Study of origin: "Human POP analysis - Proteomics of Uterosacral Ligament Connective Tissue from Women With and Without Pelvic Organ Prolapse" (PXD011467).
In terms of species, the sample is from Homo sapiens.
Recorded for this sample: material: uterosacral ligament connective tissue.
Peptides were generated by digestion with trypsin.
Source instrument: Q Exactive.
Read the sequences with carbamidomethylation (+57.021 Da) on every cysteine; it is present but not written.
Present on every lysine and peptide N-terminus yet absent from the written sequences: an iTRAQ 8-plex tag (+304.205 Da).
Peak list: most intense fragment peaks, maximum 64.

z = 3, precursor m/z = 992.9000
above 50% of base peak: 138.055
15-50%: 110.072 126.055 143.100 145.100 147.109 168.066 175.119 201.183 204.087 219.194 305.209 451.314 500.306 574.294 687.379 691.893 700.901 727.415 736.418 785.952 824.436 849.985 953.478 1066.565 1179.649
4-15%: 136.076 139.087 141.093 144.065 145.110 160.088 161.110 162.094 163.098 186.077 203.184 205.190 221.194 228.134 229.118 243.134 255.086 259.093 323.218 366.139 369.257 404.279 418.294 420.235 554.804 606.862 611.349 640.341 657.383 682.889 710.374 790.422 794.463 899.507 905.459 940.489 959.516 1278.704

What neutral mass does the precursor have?
2975.678 Da, i.e. (m/z − 1.00728) × 3.

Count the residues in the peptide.
It contains 21 residues.

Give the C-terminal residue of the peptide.
Arginine, i.e. R.

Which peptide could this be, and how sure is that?
KFDVNTSAVQVLIEHIGNLDR
How sure: fairly confident

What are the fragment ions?
175.119 (y1), 574.294 (y5), 687.379 (y6), 824.436 (y7), 953.478 (y8), 1066.565 (y9), 1179.649 (y10), 1278.704 (y11), 369.257 (b1^2), 500.306 (b3^2), 606.862 (b5^2), 657.383 (b6^2), 700.901 (b7^2), 736.418 (b8^2), 785.952 (b9^2), 849.985 (b10^2), 899.507 (b11^2), 691.893 (b7-H2O^2), 727.415 (b8-H2O^2), 110.072 (imm. H), 305.209 (cleaved tag)

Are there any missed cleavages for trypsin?
1 (after K1).

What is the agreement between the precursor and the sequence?
The computed m/z is 992.8957; the error is therefore +4.3 ppm.

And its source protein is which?
Clathrin heavy chain 1 (CLTC, Q00610), residues 1074 to 1094.